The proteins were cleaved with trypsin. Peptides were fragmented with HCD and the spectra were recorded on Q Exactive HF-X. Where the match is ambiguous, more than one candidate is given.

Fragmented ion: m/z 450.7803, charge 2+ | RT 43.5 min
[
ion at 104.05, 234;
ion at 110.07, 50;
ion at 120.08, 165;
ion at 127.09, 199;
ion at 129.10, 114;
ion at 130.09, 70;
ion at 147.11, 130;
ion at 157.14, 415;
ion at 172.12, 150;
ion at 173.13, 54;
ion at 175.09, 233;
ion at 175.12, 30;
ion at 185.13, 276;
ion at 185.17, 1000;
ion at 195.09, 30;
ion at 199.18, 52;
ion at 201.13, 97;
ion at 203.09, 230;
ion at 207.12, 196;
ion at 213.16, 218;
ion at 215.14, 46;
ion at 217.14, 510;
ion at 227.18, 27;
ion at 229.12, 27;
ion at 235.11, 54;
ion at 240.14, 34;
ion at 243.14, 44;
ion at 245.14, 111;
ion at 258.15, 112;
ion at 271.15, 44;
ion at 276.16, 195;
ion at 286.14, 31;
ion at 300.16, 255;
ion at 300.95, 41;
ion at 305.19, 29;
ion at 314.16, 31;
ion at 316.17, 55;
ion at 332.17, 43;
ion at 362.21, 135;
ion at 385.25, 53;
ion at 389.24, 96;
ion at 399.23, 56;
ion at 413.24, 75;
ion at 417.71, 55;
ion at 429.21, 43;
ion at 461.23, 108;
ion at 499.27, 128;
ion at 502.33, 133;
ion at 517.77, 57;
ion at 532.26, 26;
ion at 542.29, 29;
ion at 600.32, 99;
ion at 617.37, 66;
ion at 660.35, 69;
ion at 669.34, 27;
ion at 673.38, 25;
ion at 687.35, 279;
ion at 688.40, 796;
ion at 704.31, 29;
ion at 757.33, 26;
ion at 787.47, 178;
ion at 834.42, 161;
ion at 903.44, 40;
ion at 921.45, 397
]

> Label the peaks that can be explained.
{"y1 +K": 147.11, "y2 +E": 276.16, "y3 +I": 389.24, "y4 +L": 502.33, "y6 +AD": 688.40, "y7 +V": 787.47, "b2 +LV": 213.16, "b4 +AD": 399.23, "y1-H2O": 129.10, "y1-NH3": 130.09, "y2-H2O": 258.15, "a2": 185.17, "internal-VAD": 286.14, "internal-ADL": 300.16, "internal-ADLI": 413.24}

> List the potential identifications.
{"LVADLIEK": "99%"}
Apparently also in the isolation window: IAMLSFSTHGSAK (3+), giving b2 185.13, y3 305.19, b3 316.17, y4 362.21, y5 499.27, y6 600.32, y7 687.35, y8 834.42, y9 921.45